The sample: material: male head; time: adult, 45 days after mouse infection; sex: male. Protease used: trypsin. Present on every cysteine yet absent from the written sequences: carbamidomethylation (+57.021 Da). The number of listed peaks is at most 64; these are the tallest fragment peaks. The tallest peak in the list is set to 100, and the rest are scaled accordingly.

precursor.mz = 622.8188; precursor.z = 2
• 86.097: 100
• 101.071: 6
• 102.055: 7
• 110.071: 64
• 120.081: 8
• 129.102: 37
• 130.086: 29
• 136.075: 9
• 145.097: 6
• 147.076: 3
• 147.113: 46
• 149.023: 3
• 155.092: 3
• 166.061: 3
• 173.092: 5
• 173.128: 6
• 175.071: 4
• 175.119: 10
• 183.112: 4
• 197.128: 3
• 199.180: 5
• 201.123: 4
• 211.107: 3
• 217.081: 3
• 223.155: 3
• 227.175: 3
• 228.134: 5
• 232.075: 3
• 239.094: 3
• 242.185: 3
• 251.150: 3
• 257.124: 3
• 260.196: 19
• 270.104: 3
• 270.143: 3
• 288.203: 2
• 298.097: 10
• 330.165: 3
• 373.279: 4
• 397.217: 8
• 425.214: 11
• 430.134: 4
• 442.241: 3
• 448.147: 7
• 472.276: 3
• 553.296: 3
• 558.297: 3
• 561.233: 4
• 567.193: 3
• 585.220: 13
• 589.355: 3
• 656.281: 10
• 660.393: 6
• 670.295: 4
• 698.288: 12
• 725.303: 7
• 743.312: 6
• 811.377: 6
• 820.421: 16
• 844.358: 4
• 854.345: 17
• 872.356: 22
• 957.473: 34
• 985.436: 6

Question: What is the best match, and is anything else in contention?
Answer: SSIHCASEILK
Probability: 99%

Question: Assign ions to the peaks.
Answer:
* 86.10 = immonium L/I
* 102.06 = immonium E
* 110.07 = immonium H
* 129.10 = y1-18
* 130.09 = y1-17
* 147.08 = a2
* 147.11 = y1
* 173.13 = SI-28 internal
* 175.07 = b2
* 183.11 = SI-18 internal
* 199.18 = IL-28 internal
* 201.12 = SI internal
* 217.08 = SE internal
* 223.16 = IH-28 internal
* 227.18 = IL internal
* 232.08 = CA internal
* 242.19 = y2-18
* 251.15 = IH internal
* 260.20 = y2
* 270.10 = HC-28 internal
* 270.14 = b3-18
* 298.10 = HC internal
* 330.17 = SEI internal
* 373.28 = y3
* 397.22 = a4
* 425.21 = b4
* 448.15 = CASE internal
* 589.36 = y5
* 656.28 = b6
* 660.39 = y6
* 725.30 = b7-18
* 743.31 = b7
* 820.42 = y7
* 844.36 = a8
* 854.35 = b8-18
* 872.36 = b8
* 957.47 = y8
* 985.44 = b9

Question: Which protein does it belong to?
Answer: ADP/ATP translocase (A0A3Q0KI71), residues 255 to 265.

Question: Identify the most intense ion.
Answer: What appears at m/z 86.097 is immonium L/I, namely the immonium ion of leucine or isoleucine.

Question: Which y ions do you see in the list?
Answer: y1, y2, y3, y5, y6, y7 and y8.